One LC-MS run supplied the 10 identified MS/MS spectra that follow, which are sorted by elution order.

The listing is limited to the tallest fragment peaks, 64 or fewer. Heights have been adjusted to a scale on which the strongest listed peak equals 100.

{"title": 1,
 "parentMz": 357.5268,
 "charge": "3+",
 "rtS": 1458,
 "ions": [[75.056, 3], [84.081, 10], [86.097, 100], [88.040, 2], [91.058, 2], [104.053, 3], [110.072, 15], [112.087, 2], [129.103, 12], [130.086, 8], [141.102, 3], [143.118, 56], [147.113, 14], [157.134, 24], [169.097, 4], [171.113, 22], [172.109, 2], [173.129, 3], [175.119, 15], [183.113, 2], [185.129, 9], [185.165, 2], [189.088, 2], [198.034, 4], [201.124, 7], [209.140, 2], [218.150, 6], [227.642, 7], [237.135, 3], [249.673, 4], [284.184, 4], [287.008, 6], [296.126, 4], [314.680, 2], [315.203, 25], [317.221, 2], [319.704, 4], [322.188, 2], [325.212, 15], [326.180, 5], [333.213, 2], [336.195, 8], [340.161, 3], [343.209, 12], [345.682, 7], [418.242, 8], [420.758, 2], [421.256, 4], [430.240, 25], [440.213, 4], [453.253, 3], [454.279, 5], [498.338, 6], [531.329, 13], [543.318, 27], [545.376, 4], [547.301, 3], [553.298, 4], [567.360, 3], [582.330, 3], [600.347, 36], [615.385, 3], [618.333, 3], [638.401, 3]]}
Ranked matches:
* M(ox)GDLALHVAK [secure, 99%]
Modified residues: oxidation on M1
Order not shown by the fragments: M1-L4
Interpreted peaks: 147.113 y1 | 218.150 y2 | 317.221 y3 | 454.279 y4 | 227.642 y4++ | 567.360 y5 | 284.184 y5++ | 638.401 y6 | 319.704 y6++ | 129.103 y1-H2O | 130.086 y1-NH3 | 201.124 y2-NH3 | 440.213 b5-CH4SO | 553.298 b6-CH4SO | 336.195 prec-CH4SO+++ | 322.188 int ALH | 421.256 int ALHV | 84.081 K-NH3 immonium | 86.097 L/I immonium | 88.040 D immonium | 104.053 M immonium | 110.072 H immonium

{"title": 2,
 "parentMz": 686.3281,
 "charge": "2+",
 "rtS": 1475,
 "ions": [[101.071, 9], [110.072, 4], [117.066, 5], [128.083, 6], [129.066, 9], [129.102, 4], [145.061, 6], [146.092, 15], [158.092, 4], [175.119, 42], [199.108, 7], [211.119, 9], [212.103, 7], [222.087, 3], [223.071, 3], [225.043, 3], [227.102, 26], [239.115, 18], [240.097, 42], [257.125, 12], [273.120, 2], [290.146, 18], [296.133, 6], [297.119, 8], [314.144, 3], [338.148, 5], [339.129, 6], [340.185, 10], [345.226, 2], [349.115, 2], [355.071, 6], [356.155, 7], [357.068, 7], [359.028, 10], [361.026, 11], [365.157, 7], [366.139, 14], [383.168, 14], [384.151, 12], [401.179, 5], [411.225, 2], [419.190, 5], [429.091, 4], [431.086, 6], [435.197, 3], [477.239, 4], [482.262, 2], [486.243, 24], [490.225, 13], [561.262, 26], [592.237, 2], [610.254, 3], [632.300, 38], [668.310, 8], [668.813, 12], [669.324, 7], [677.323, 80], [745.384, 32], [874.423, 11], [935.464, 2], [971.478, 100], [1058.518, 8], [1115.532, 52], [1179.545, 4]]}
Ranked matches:
* QQGSPELAAAEDR [secure, 99%]
Modified residues: none
Order not shown by the fragments: none
Interpreted peaks: 175.119 y1 | 290.146 y2 | 419.190 y3 | 490.225 y4 | 561.262 y5 | 632.300 y6 | 745.384 y7 | 874.423 y8 | 971.478 y9 | 486.243 y9++ | 1058.518 y10 | 1115.532 y11 | 257.125 b2 | 314.144 b3 | 401.179 b4 | 158.092 y1-NH3 | 273.120 y2-NH3 | 477.239 y9-H2O++ | 239.115 b2-H2O | 240.097 b2-NH3 | 296.133 b3-H2O | 297.119 b3-NH3 | 383.168 b4-H2O | 384.151 b4-NH3 | 935.464 b10-H2O | 101.071 a1 | 677.323 prec-H2O++ | 117.066 int GS-CO | 145.061 int GS | 199.108 int PE-CO | 227.102 int PE | 340.185 int PEL | 411.225 int PELA | 482.262 int PELAA

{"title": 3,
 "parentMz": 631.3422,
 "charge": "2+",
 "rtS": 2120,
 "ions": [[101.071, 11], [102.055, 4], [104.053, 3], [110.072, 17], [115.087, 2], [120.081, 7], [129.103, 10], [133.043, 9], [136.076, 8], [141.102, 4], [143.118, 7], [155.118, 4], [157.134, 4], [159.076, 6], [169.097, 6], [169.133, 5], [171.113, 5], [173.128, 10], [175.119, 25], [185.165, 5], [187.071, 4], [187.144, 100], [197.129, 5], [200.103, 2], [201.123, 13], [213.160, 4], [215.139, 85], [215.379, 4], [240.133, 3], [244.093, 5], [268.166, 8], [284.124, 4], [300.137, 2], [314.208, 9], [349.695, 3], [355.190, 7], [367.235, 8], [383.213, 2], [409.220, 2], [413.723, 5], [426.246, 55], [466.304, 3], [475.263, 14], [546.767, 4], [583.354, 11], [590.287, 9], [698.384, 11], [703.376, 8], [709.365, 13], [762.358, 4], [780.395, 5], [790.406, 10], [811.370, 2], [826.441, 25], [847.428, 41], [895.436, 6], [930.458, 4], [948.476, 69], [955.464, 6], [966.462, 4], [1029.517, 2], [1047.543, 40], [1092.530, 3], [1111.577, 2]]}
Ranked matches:
* TLVTGSLDNSVR [secure, 99%]
Modified residues: none
Order not shown by the fragments: T1-L2, N9-V11
Interpreted peaks: 175.119 y1 | 475.263 y4 | 590.287 y5 | 703.376 y6 | 790.406 y7 | 847.428 y8 | 948.476 y9 | 1047.543 y10 | 215.139 b2 | 314.208 b3 | 930.458 y9-H2O | 197.129 b2-H2O | 187.144 a2 | 159.076 int TG | 173.128 int VT-CO | 185.165 int LV-CO | 201.123 int VT | 213.160 int LV

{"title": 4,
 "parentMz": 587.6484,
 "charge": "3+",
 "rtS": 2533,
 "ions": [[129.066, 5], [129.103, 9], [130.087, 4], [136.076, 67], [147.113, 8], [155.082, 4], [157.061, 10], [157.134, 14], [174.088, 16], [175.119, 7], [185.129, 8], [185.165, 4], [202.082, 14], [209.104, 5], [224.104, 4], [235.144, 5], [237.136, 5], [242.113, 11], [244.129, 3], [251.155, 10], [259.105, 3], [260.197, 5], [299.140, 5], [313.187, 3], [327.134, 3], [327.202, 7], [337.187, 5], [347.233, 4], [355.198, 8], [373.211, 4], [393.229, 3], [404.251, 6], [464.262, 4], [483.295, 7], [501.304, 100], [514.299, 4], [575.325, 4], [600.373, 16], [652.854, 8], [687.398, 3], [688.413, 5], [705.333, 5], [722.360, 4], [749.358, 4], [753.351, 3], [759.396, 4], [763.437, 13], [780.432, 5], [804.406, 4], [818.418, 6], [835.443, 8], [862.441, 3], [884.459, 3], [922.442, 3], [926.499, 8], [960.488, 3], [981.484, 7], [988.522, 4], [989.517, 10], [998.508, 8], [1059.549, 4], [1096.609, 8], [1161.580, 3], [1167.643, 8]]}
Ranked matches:
* NSGVVHAGLYYVPGSLK [secure, 99%]
Modified residues: none
Order not shown by the fragments: N1-S2
Interpreted peaks: 147.113 y1 | 260.197 y2 | 347.233 y3 | 404.251 y4 | 501.304 y5 | 251.155 y5++ | 600.373 y6 | 763.437 y7 | 926.499 y8 | 1096.609 y10 | 1167.643 y11 | 652.854 y12++ | 780.432 y15++ | 202.082 b2 | 259.105 b3 | 722.360 b8 | 835.443 b9 | 998.508 b10 | 1161.580 b11 | 129.103 y1-H2O | 130.087 y1-NH3 | 483.295 y5-H2O | 575.325 y11-H2O++ | 705.333 b8-NH3 | 818.418 b9-NH3 | 981.484 b10-NH3 | 174.088 a2 | 129.066 int AG | 155.082 int PG | 209.104 int HA | 224.104 int PGS-H2O | 237.136 int VH | 242.113 int PGS | 244.129 int SGV | 299.140 int YY-CO | 327.134 int YY | 355.198 int PGSL | 136.076 Y immonium

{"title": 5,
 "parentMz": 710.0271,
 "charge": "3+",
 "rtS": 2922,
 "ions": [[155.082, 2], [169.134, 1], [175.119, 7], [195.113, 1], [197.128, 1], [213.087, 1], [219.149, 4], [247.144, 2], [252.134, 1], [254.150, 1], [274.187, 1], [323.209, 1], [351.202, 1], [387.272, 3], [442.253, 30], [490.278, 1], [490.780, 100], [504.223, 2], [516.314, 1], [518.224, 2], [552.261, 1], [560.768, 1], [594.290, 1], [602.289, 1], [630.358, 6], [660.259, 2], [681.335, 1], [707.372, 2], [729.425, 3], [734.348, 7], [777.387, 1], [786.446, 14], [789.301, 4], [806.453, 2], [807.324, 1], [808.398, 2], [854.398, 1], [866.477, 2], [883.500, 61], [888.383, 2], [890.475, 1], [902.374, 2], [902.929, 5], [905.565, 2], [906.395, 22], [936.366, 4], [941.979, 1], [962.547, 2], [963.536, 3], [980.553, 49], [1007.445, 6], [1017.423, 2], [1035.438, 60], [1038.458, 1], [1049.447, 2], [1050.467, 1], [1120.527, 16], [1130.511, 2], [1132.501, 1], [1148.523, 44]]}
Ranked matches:
* VFSREDGDELPPGVNELVR [secure, 99%]
Modified residues: none
Order not shown by the fragments: V1-F2, S3-R4, E5-D6, G7-D8
Interpreted peaks: 175.119 y1 | 274.187 y2 | 387.272 y3 | 516.314 y4 | 630.358 y5 | 729.425 y6 | 786.446 y7 | 883.500 y8 | 442.253 y8++ | 980.553 y9 | 490.780 y9++ | 247.144 b2 | 490.278 b4 | 734.348 b6 | 906.395 b8 | 1035.438 b9 | 518.224 b9++ | 1148.523 b10 | 866.477 y8-NH3 | 962.547 y9-H2O | 602.289 b5-NH3 | 888.383 b8-H2O | 1017.423 b9-H2O | 1130.511 b10-H2O | 219.149 a2 | 1007.445 a9 | 1120.527 a10 | 155.082 int PG | 195.113 int PP | 252.134 int PPG | 254.150 int PGV | 351.202 int PPGV | 594.290 int PPGVNE

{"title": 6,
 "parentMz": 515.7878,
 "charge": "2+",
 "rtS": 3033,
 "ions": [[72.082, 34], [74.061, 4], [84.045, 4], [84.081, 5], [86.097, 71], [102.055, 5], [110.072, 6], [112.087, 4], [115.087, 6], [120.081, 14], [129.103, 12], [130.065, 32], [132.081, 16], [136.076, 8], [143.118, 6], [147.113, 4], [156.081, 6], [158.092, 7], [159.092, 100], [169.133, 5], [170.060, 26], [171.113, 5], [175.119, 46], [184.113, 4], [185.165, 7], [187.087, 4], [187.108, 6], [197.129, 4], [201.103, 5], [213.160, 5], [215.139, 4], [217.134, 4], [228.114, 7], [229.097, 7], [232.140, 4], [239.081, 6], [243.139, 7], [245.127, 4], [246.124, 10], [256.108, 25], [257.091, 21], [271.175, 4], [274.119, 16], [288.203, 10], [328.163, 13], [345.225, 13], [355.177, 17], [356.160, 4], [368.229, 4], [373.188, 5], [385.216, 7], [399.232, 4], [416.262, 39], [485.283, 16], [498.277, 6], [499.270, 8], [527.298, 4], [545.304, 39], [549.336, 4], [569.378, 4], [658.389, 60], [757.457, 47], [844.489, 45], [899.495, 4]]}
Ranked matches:
* WSVLEAGLR [secure, 99%]
Modified residues: none
Order not shown by the fragments: none
Interpreted peaks: 175.119 y1 | 288.203 y2 | 345.225 y3 | 416.262 y4 | 545.304 y5 | 658.389 y6 | 757.457 y7 | 844.489 y8 | 274.119 b2 | 373.188 b3 | 158.092 y1-NH3 | 271.175 y2-NH3 | 399.232 y4-NH3 | 527.298 y5-H2O | 256.108 b2-H2O | 355.177 b3-H2O | 246.124 a2 | 143.118 int GL-CO | 171.113 int GL | 185.165 int VL-CO | 187.108 int SV | 213.160 int VL | 72.082 V immonium | 84.045 E-H2O immonium | 86.097 L/I immonium | 102.055 E immonium | 112.087 R-NH3 immonium | 159.092 W immonium

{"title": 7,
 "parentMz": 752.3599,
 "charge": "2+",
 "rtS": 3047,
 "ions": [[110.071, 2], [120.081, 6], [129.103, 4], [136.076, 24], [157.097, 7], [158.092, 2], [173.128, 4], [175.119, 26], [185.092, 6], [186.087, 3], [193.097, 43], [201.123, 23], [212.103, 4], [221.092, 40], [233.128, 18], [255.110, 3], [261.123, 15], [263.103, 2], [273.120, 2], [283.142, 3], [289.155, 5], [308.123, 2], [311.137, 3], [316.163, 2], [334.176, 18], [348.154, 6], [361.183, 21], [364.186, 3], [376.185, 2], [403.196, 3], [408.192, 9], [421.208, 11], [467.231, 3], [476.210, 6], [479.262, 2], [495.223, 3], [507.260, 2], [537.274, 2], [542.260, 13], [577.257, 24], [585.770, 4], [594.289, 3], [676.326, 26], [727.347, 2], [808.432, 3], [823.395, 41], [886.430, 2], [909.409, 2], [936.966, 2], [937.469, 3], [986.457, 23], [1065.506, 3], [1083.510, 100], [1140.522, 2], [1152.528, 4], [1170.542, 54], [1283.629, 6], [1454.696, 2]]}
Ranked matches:
* GYISPYFVTDADR [secure, 99%]
Modified residues: none
Order not shown by the fragments: G1-Y2, A11-D12
Interpreted peaks: 175.119 y1 | 361.183 y3 | 476.210 y4 | 577.257 y5 | 676.326 y6 | 823.395 y7 | 986.457 y8 | 1083.510 y9 | 542.260 y9++ | 1170.542 y10 | 585.770 y10++ | 1283.629 y11 | 221.092 b2 | 334.176 b3 | 421.208 b4 | 158.092 y1-NH3 | 273.120 y2-NH3 | 1065.506 y9-H2O | 1152.528 y10-H2O | 316.163 b3-H2O | 403.196 b4-H2O | 193.097 a2 | 157.097 int SP-CO | 173.128 int IS-CO | 185.092 int SP | 201.123 int IS | 233.128 int PY-CO | 261.123 int PY | 283.142 int YF-CO | 311.137 int YF | 348.154 int SPY | 364.186 int YIS | 408.192 int PYF | 495.223 int SPYF | 507.260 int PYFV | 120.081 F immonium | 136.076 Y immonium

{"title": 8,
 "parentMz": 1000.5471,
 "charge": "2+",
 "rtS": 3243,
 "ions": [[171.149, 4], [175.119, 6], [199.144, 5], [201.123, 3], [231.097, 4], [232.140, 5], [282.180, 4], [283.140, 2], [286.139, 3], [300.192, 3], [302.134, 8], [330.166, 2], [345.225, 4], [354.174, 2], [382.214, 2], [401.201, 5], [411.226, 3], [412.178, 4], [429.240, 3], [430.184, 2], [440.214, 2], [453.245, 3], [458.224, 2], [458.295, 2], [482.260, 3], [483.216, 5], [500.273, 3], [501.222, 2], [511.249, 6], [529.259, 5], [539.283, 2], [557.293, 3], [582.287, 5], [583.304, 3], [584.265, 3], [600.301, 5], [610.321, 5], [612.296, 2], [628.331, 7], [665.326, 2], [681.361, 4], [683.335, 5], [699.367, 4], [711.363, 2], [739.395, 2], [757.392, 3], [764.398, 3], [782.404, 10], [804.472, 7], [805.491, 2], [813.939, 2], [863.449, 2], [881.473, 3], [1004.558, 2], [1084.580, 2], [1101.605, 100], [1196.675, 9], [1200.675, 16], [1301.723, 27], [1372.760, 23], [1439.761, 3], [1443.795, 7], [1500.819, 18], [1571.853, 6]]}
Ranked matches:
* VVTEAGAATVPAEAQFIIGR [secure, 99%]
Modified residues: none
Order not shown by the fragments: A12-E13, A14-I17
Interpreted peaks: 175.119 y1 | 232.140 y2 | 345.225 y3 | 804.472 y7 | 1004.558 y9 | 1101.605 y10 | 1200.675 y11 | 1301.723 y12 | 1372.760 y13 | 1443.795 y14 | 1500.819 y15 | 1571.853 y16 | 199.144 b2 | 300.192 b3 | 500.273 b5 | 557.293 b6 | 628.331 b7 | 699.367 b8 | 1084.580 y10-NH3 | 282.180 b3-H2O | 411.226 b4-H2O | 482.260 b5-H2O | 539.283 b6-H2O | 610.321 b7-H2O | 681.361 b8-H2O | 782.404 b9-H2O | 881.473 b10-H2O | 171.149 a2 | 201.123 int VT | 231.097 int TE | 302.134 int TEA | 330.166 int VTE | 401.201 int VTEA

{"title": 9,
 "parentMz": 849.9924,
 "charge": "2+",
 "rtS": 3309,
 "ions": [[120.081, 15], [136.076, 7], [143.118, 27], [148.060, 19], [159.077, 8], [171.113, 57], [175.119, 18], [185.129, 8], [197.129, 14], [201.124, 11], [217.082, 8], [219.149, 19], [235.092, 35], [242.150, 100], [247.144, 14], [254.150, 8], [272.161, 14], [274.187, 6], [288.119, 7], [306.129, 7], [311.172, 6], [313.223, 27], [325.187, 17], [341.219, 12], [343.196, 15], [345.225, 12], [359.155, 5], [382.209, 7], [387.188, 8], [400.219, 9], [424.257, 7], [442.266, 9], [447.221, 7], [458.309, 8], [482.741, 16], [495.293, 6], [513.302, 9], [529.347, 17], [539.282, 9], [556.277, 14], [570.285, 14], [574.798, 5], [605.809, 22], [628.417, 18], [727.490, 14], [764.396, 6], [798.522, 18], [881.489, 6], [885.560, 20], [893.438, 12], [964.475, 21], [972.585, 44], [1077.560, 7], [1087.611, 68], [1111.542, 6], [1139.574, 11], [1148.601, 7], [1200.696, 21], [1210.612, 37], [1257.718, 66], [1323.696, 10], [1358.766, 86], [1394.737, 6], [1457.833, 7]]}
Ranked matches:
* VAAVTGLDSSAVVALAVR [secure, 99%]
Modified residues: none
Order not shown by the fragments: V1-A2
Interpreted peaks: 175.119 y1 | 274.187 y2 | 345.225 y3 | 458.309 y4 | 529.347 y5 | 628.417 y6 | 727.490 y7 | 798.522 y8 | 885.560 y9 | 972.585 y10 | 1087.611 y11 | 1200.696 y12 | 1257.718 y13 | 1358.766 y14 | 1457.833 y15 | 171.113 b2 | 242.150 b3 | 341.219 b4 | 442.266 b5 | 424.257 b5-H2O | 143.118 a2 | 313.223 a4 | 159.077 int TG | 185.129 int AL | 201.124 int VT | 254.150 int AVT-H2O | 272.161 int AVT | 343.196 int AAVT | 387.188 int TGLD
Likely interfering peptide: VFPIHSSIEEALAASE/2 at m/z 850.43, with 148.060 y1 | 235.092 y2 | 247.144 b2 | 306.129 y3 | 881.489 b8 | 1139.574 b10 | 1210.612 b11 | 1323.696 b12 | 1394.737 b13

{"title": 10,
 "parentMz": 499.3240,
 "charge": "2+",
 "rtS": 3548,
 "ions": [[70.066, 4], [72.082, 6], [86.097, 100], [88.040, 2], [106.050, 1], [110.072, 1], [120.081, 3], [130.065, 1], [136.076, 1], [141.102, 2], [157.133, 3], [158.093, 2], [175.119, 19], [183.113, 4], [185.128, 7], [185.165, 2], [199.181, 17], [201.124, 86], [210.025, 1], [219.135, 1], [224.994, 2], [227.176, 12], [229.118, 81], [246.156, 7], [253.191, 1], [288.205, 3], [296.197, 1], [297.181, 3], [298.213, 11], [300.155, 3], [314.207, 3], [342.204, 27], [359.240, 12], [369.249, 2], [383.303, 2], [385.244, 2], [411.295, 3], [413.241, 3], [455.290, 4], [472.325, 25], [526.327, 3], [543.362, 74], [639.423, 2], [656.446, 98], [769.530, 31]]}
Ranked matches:
* DLILAIIAR [secure, 99%]
Modified residues: none
Order not shown by the fragments: D1-L2
Interpreted peaks: 175.119 y1 | 246.156 y2 | 359.240 y3 | 472.325 y4 | 543.362 y5 | 656.446 y6 | 769.530 y7 | 229.118 b2 | 342.204 b3 | 455.290 b4 | 526.327 b5 | 158.093 y1-NH3 | 639.423 y6-NH3 | 88.040 a1 | 201.124 a2 | 314.207 a3 | 157.133 int LA-CO | 185.128 int LA | 199.181 int LI-CO | 227.176 int LI | 298.213 int ILA | 369.249 int AIIA | 411.295 int LILA | 86.097 L/I immonium

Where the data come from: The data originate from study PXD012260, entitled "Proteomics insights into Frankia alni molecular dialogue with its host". Sample from Frankia alni ACN14a. Sample details: strain: ACN14a. The proteins underwent trypsin digestion. Measurements were performed with Q Exactive as the instrument.